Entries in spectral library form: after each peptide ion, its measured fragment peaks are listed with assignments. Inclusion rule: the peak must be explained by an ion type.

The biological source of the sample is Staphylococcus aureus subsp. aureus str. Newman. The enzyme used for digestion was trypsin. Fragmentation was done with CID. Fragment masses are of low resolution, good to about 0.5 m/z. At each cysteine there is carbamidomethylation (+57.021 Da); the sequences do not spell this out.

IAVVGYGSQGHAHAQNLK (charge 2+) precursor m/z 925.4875
485.30=14.2 y(4)-17
502.39=15.1 y(4)
573.45=28.5 y(5)
603.59=6.6 b(6)
692.47=8.7 y(6)-18
693.44=9.9 y(6)-17
705.93=27.3 y(13)^2
710.56=56.7 y(6)
711.54=8.2 y(6) 13C
734.51=90.1 y(14)^2
781.56=38.6 y(7)
782.56=6.0 y(7) 13C
783.89=63.0 y(15)^2
796.09=61.9 b(16)^2
833.72=46.2 y(16)^2
847.60=8.2 a(9)
852.59=100.0 b(17)^2
875.48=8.2 b(9)
900.58=9.0 y(8)-18
958.68=7.0 y(9)-17
975.62=36.5 y(9)
976.75=12.5 y(9) 13C
1069.77=20.6 b(11)
1070.59=6.9 b(11) 13C
1085.76=7.0 y(10)-18
1086.71=20.9 y(10)-17
1103.75=6.3 y(10)
1122.59=6.6 b(12)-18
1140.61=36.6 b(12)
1190.70=23.9 y(11)
1191.61=7.6 y(11) 13C
1230.70=16.7 y(12)-17
1247.79=83.0 y(12)
1248.76=19.9 y(12) 13C
1259.71=9.7 b(13)-18
1277.75=40.3 b(13)
1278.75=14.5 b(13) 13C
1348.80=33.2 b(14)
1410.86=16.3 y(13)
1449.83=8.4 y(14)-18
1467.84=56.0 y(14)
1468.78=21.6 y(14) 13C
1476.92=19.8 b(15)
1477.88=9.4 b(15) 13C
1566.87=11.2 y(15)
Chance of being right: 99%

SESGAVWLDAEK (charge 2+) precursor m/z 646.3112
217.07=12.0 b(2)
343.12=4.2 b(4)-18
347.22=3.6 y(3)
414.22=20.2 b(5)-18
432.25=9.7 b(5)
462.25=16.7 y(4)
463.25=4.6 y(4) 13C
513.26=25.0 b(6)-18
514.43=6.7 b(6)-18 13C
531.16=25.4 b(6)
532.28=9.1 b(6) 13C
538.49=22.3 y(10)^2
575.38=25.6 y(5)
576.40=4.7 y(5) 13C
637.54=100.0 p-18^2
699.42=6.6 b(7)-18
717.45=7.2 b(7)
761.45=96.4 y(6)
762.50=31.8 y(6) 13C
802.49=4.5 a(8)
830.45=12.5 b(8)
831.56=4.0 b(8) 13C
860.54=46.4 y(7)
861.62=22.7 y(7) 13C
945.53=4.0 b(9)
988.59=15.1 y(9)
989.59=6.5 y(9) 13C
1075.63=60.0 y(10)
1076.64=26.1 y(10) 13C
Chance of being right: 99%